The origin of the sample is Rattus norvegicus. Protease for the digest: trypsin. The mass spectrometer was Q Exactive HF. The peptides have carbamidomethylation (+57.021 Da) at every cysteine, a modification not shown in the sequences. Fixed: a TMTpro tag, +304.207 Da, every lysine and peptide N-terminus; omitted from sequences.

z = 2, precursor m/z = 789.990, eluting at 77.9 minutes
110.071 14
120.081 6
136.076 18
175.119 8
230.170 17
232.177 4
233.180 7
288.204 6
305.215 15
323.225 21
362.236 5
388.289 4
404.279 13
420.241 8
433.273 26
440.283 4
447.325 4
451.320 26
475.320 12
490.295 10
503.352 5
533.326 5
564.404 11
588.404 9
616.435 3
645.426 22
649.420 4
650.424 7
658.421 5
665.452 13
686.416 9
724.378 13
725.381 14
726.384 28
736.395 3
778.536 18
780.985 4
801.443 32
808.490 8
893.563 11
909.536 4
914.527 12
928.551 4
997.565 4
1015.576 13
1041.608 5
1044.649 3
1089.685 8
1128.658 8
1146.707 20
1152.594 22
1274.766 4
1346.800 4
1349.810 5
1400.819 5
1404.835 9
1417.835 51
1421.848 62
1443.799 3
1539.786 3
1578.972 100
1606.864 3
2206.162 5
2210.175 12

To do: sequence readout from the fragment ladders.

For precursor m/z 789.990 and charge 2+: neutral mass 1577.965 Da.

From the C-terminus, the y series, with water plus one proton (19.018) as its origin:
y1 451.320: +432.302 = K(+304.21)
y2 564.404: +113.084 = L/I
y3 665.452: +101.048 = T
y4 778.536: +113.084 = L/I
y5 893.563: +115.027 = D
y7 1089.685: +196.122 = a gap (could be P + V, in either order)
y8 1146.707: +57.022 = G
Subtracting the last y ion from MH+: 432.27 = Q with the terminal +304.21

b fragments, read from the N-terminus, starting with one proton (1.007):
b1 433.273: +432.266 = Q with the terminal +304.21
b2 490.295: +57.022 = G
b4 686.416: +196.121 = a gap (could be P + V, in either order)
b5 801.443: +115.027 = D
b6 914.527: +113.084 = L/I
b7 1015.576: +101.049 = T
b8 1128.658: +113.082 = L/I
MH+ - H2O - last b ion: 432.30 = K(+304.21)

Putting the steps together: QG[196.121 Da]DLTLK. This is not a full sequence. L = Leu or Ile.

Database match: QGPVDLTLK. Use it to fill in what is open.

- PV: calculated 196.121, observed 196.121
Peptide mass: 1577.964 Da (calculated).

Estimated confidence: confident
Labelled peaks: {"intact tag": 305.215, "b1": 433.273, "y1": 451.320, "b2": 490.295, "y2": 564.404, "a4": 658.421, "y3": 665.452, "b4": 686.416, "y4": 778.536, "parent-H2O++": 780.985, "b5": 801.443, "y5": 893.563, "b6": 914.527, "b7-H2O": 997.565, "b7": 1015.576, "y7": 1089.685, "b8": 1128.658, "y8": 1146.707, "parent": 1578.972}